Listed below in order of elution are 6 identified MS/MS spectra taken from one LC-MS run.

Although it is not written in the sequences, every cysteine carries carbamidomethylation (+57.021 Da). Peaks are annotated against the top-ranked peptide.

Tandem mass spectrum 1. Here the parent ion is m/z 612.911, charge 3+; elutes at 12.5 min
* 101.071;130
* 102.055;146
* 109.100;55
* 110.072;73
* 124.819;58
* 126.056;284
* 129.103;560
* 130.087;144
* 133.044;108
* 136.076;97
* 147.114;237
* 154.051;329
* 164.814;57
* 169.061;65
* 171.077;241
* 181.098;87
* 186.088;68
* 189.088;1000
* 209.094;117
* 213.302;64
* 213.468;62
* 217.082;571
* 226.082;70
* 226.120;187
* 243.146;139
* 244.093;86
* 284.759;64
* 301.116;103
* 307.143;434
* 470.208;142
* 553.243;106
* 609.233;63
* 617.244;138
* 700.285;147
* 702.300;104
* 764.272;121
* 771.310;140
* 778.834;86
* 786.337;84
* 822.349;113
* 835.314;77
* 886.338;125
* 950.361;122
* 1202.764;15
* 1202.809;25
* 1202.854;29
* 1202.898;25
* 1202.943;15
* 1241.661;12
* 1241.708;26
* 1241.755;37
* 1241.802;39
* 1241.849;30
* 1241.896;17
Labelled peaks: 147.114 is y1 | 307.143 is y2 | 470.208 is y3 | 617.244 is y4 | 764.272 is y5 | 835.314 is y6 | 217.082 is b2 | 702.300 is b6 | 129.103 is y1-H2O | 130.087 is y1-NH3 | 553.243 is y4-CH4SO | 700.285 is y5-CH4SO | 189.088 is a2 | 186.088 is internal-GQ | 226.082 is internal-EN-H2O | 243.146 is internal-NK | 244.093 is internal-EN | 301.116 is internal-NEG | 101.071 is imm Q | 102.055 is imm E | 133.044 is imm C(cam) | 136.076 is imm Y
ID: SENKNEGQDAM[Oxidation]M[Oxidation]YCK
P(correct): 0.99
Modified residues: oxidation on M11 and oxidation on M12
Molecular formula: C71H113N21O30S3
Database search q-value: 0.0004
Neutral mass: 1835.711 Da

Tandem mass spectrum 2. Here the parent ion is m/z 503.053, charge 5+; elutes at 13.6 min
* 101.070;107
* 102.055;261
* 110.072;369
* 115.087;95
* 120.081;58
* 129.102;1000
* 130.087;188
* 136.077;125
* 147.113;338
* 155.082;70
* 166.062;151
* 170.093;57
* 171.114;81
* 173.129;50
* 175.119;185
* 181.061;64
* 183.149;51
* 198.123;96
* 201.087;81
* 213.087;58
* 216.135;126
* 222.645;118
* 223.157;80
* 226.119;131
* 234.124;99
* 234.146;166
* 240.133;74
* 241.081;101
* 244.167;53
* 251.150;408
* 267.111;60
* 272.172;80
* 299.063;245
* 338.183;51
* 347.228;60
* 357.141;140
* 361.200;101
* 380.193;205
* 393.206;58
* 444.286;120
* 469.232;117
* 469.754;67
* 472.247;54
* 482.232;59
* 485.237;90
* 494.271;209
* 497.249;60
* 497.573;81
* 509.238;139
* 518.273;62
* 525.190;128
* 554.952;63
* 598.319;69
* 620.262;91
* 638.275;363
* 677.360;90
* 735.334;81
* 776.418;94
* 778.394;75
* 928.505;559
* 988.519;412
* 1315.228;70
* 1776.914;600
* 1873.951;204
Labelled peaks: 147.113 is y1 | 234.146 is y2 | 347.228 is y3 | 444.286 is y4 | 222.645 is y4 2+ | 928.505 is y9 | 1776.914 is y16 | 1873.951 is y17 | 251.150 is b2 | 380.193 is b3 | 509.238 is b4 | 638.275 is b5 | 735.334 is b6 | 129.102 is y1-H2O | 130.087 is y1-NH3 | 216.135 is y2-H2O | 620.262 is b5-H2O | 223.157 is a2 | 155.082 is internal-PG | 198.123 is internal-PQ-CO | 226.119 is internal-PQ | 267.111 is internal-HE | 357.141 is internal-PGSD | 485.237 is internal-PGSDK | 101.070 is imm Q | 102.055 is imm E | 110.072 is imm H
ID: LHEEEPPQNM[Oxidation]KPHPGSDKPLSK
P(correct): 0.90
Modified residues: oxidation on M10
Molecular formula: C108H171N31O36S
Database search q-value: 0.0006
Neutral mass: 2510.229 Da

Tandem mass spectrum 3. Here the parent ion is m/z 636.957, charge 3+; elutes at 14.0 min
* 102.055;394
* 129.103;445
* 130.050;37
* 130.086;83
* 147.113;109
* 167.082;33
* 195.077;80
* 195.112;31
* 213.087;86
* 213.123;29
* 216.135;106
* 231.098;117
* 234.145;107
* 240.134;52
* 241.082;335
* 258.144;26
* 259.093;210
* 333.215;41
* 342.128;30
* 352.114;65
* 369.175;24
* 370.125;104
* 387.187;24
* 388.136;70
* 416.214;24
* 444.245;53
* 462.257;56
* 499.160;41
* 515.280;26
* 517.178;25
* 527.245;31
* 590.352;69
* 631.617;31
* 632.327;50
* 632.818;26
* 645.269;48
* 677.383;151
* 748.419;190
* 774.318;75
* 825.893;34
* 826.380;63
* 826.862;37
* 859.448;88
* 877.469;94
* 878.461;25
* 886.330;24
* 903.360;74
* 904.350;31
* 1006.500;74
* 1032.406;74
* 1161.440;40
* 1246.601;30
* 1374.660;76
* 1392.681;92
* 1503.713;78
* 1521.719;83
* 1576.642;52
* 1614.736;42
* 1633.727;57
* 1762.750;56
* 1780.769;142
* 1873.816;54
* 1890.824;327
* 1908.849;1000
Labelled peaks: 147.113 is y1 | 234.145 is y2 | 333.215 is y3 | 462.257 is y4 | 590.352 is y5 | 677.383 is y6 | 748.419 is y7 | 877.469 is y8 | 1006.500 is y9 | 1780.769 is y15 | 258.144 is b2 | 387.187 is b3 | 645.269 is b5 | 774.318 is b6 | 903.360 is b7 | 1032.406 is b8 | 1161.440 is b9 | 1576.642 is b13 | 1762.750 is b15 | 129.103 is y1-H2O | 130.086 is y1-NH3 | 216.135 is y2-H2O | 444.245 is y4-H2O | 859.448 is y8-H2O | 1633.727 is y14-H2O | 240.134 is b2-H2O | 369.175 is b3-H2O | 886.330 is b7-NH3 | 1908.849 is p | 370.125 is internal-EEE-H2O | 388.136 is internal-EEE | 416.214 is internal-EASK | 517.178 is internal-EEEE | 102.055 is imm E
ID: KEEEEEEEEASKEVSK
P(correct): 0.90
Modified residues: none
Molecular formula: C77H125N19O37
Neutral mass: 1907.849 Da

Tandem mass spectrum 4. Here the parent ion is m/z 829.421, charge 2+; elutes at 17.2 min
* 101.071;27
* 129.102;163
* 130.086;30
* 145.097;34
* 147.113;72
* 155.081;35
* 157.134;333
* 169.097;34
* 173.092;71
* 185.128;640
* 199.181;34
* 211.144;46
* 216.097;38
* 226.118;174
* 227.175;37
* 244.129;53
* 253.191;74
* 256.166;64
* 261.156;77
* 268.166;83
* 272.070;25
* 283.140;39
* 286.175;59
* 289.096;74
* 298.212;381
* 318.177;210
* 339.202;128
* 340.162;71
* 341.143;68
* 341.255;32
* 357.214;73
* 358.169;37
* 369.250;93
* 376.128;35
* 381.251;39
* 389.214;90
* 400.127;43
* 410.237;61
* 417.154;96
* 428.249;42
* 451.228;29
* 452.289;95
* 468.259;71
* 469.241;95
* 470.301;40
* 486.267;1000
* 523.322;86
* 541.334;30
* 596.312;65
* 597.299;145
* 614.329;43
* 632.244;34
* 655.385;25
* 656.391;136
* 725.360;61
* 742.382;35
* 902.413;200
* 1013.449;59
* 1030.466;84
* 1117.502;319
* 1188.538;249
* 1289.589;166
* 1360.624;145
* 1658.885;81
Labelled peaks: 147.113 is y1 | 261.156 is y2 | 318.177 is y3 | 389.214 is y4 | 486.267 is y5 | 614.329 is y6 | 742.382 is y7 | 902.413 is y8 | 1030.466 is y9 | 1117.502 is y10 | 1188.538 is y11 | 1289.589 is y12 | 1360.624 is y13 | 185.128 is b2 | 298.212 is b3 | 369.250 is b4 | 470.301 is b5 | 541.334 is b6 | 129.102 is y1-H2O | 130.086 is y1-NH3 | 244.129 is y2-NH3 | 469.241 is y5-NH3 | 597.299 is y6-NH3 | 725.360 is y7-NH3 | 1013.449 is y9-NH3 | 452.289 is b5-H2O | 523.322 is b6-H2O | 157.134 is a2 | 341.255 is a4 | 145.097 is internal-AT-CO | 155.081 is internal-AT-H2O | 169.097 is internal-PA | 173.092 is internal-AT | 199.181 is internal-LL-CO | 216.097 is internal-SQ | 226.118 is internal-QP | 227.175 is internal-LL | 268.166 is internal-LAT-H2O | 286.175 is internal-LAT | 289.096 is internal-QC | 340.162 is internal-PAGN | 357.214 is internal-LATA | 376.128 is internal-SQC | 417.154 is internal-QCQ | 101.071 is imm Q
ID: ALLATASQCQQPAGNK
P(correct): 0.99
Modified residues: only the fixed ones
Molecular formula: C68H116N22O24S
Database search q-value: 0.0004
Neutral mass: 1656.827 Da

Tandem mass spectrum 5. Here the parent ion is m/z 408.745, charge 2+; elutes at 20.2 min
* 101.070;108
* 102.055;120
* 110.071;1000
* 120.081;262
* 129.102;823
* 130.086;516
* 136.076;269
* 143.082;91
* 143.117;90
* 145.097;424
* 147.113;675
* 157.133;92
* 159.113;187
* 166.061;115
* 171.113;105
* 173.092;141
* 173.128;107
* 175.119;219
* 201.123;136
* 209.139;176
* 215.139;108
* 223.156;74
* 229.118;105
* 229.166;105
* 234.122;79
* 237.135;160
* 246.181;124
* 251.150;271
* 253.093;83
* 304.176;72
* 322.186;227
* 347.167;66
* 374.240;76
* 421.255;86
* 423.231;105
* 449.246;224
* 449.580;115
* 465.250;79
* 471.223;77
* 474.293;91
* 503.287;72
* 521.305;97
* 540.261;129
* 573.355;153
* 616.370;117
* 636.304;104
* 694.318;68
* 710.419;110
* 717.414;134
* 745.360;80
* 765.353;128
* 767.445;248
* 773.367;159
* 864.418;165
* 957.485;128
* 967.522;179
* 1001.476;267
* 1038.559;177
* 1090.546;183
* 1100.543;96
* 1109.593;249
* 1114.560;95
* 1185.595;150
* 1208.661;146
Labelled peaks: 147.113 is y1 | 374.240 is y4 | 503.287 is y5 | 616.370 is y6 | 717.414 is y7 | 201.123 is b2 | 129.102 is y1-H2O | 130.086 is y1-NH3 | 173.128 is a2 | 102.055 is imm E
ID: VTLELGGK
P(correct): 0.85
Modified residues: none
Molecular formula: C36H65N9O12
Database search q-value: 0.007
Neutral mass: 815.475 Da
Likely interfering peptide: TALHVAAAEGHVEVVK, 4+, precursor 408.48. Ions: 173.092 is b2 | 246.181 is y2 | 474.293 is y4 | 710.419 is y6 | 767.445 is y7 | 967.522 is y9 | 1038.559 is y10 | 1109.593 is y11 | 1208.661 is y12

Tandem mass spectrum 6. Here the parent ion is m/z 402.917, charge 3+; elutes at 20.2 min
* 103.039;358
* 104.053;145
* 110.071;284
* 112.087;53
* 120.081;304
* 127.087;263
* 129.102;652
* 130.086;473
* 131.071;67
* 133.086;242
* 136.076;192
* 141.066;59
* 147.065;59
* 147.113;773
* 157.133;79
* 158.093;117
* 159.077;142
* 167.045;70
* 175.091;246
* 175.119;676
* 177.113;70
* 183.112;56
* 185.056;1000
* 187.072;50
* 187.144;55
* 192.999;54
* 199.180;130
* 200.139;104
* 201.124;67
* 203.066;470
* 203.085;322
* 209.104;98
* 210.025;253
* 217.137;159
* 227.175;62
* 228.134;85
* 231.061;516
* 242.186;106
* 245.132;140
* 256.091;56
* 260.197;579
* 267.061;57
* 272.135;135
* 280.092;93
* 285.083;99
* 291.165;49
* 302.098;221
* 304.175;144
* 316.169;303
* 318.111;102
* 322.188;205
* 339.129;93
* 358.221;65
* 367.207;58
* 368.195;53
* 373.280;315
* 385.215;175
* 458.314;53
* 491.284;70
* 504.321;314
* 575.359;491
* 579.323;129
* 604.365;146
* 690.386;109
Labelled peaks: 147.113 is y1 | 209.104 is b2 | 322.188 is b3 | 129.102 is y1-H2O | 130.086 is y1-NH3 | 304.175 is b3-H2O | 110.071 is imm H | 120.081 is imm F
ID: HALPPGFVLKK
P(correct): 0.85
Modified residues: none
Molecular formula: C59H95N15O12
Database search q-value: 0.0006
Neutral mass: 1205.729 Da
Likely interfering peptide: DDAMLLK, 2+, precursor 403.21. Ions: 231.061 is b2 | 260.197 is y2 | 302.098 is b3 | 373.280 is y3 | 504.321 is y4 | 575.359 is y5 | 690.386 is y6

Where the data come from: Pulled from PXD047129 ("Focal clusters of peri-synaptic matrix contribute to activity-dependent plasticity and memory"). The material is from Mus musculus. The study asks whether activity-dependent remodelling of peri-synaptic extracellular matrix carrying CS56 chondroitin sulfate glycoepitopes contributes to synaptic plasticity and memory in mice. CS56 co-immunoprecipitation from synaptosomal and light membrane fractions was analysed by in-gel digestion and LC-MS/MS to identify CS56-carrying or CS56-binding synaptic proteins. Proteolysis: trypsin. The mass spectrometer used for acquisition was Q Exactive HF.